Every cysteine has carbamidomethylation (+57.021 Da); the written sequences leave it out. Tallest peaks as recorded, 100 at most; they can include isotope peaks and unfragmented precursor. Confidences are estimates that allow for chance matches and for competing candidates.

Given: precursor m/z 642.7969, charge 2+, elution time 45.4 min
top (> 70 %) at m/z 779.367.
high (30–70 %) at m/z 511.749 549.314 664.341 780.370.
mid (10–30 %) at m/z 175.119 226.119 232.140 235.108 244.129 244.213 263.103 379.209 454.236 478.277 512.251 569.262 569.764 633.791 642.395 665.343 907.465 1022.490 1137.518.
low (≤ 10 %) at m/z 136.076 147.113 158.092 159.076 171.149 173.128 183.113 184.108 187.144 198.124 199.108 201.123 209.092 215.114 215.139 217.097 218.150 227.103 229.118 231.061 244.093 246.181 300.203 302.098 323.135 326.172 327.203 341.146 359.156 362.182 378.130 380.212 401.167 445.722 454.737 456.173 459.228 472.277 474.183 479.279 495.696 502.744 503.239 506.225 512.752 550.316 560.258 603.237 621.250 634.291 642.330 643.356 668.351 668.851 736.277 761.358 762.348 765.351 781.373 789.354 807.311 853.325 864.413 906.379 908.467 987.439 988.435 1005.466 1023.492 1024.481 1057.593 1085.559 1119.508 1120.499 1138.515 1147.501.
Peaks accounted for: 158.092 y1-NH3; 175.119 y1; 215.114 y2-NH3; 231.061 int. DD; 232.140 y2; 235.108 a2; 244.129 int. DK; 263.103 b2; 302.098 int. DDA; 359.156 int. DDK; 362.182 y3-NH3; 378.130 b3; 379.209 y3; 380.212 y3 isotope; 401.167 int. DDAV; 445.722 y8-NH3++; 454.236 y8++; 454.737 y8++ isotope; 474.183 int. DDKD; 478.277 y4; 479.279 y4 isotope; 502.744 y9-H2O++; 503.239 y9-NH3++; 506.225 b4; 511.749 y9++; 512.251 y9++ isotope; 512.752 y9++ 2nd isotope; 549.314 y5; 550.316 y5 isotope; 560.258 y10-H2O++; 569.262 y10++; 569.764 y10++ isotope; 603.237 b5-H2O; 621.250 b5; 633.791 precursor-H2O++; 634.291 precursor-H2O++ isotope; 664.341 y6; 665.343 y6 isotope; 736.277 b6; 761.358 y7-H2O; 762.348 y7-NH3; 779.367 y7; 780.370 y7 isotope; 781.373 y7 2nd isotope; 807.311 b7; 906.379 b8; 907.465 y8; 908.467 y8 isotope; 1005.466 y9-NH3; 1022.490 y9; 1023.492 y9 isotope; 1119.508 y10-H2O; 1137.518 y10; 1138.515 y10 isotope
Candidate: FDDKDDAVFGR
Confidence: confident, 99%
Calculated mass: 1283.5782 Da
Share of listed intensity explained: 76%
Bonds covered: 10 of 10
Neutral mass: 1283.579 Da
Order taken from the database: none

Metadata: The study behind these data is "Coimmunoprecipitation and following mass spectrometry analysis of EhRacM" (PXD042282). Species of origin: Entamoeba histolytica HM-1:IMSS. The peptides come from proteins digested with trypsin. MS/MS acquired on Orbitrap Fusion Lumos.